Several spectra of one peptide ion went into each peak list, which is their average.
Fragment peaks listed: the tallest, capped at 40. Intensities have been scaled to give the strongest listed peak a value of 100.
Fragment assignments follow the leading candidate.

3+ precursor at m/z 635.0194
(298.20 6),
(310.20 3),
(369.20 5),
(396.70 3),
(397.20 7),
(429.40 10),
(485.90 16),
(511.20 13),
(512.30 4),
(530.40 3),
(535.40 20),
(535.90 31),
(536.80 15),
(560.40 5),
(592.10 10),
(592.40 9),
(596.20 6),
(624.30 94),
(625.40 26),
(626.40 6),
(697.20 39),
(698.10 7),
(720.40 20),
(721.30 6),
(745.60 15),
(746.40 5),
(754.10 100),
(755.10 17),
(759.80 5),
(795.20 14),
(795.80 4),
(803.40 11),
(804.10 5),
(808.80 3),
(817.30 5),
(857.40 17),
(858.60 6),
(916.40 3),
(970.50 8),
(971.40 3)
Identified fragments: 720.40: y8; 857.40: y9 +H; 429.40: y9^2+; 970.50: y10 +L; 485.90: y10^2+; 535.40: y11^2+ +V; 697.20: y14^2+ +LPL; 754.10: y15^2+ +N; 803.40: y16^2+ +V; 298.20: b2 +Q(-17.03)W; 397.20: b3 +V; 511.20: b4 +N; 624.30: b5 +L; 817.30: b7-NH3; 916.40: b8-NH3; 369.20: a3; 592.40: y6 or b10^2+; 512.30: b4 isotope; 625.40: b5 isotope; 858.60: y9 isotope; 971.40: y10 isotope
Sequence: Q(-17.03)WVNLPLVLHGASGLSTK (prob. 0.99)
Modifications: cyclisation to pyroglutamate on Q1 | Bonds covered: 8 of 17 | Source protein: D-tagatose-1,6-bisphosphate aldolase subunit GatY (gatY, P0C8J6) | Residues: 199-216 | Order not fixed by the main ion series: Q1-W2, P6-L7, G11-K18

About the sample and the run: The biological material was derived from Escherichia coli. The peptide ions were fragmented by CID. Fragment tolerance: 0.5 m/z.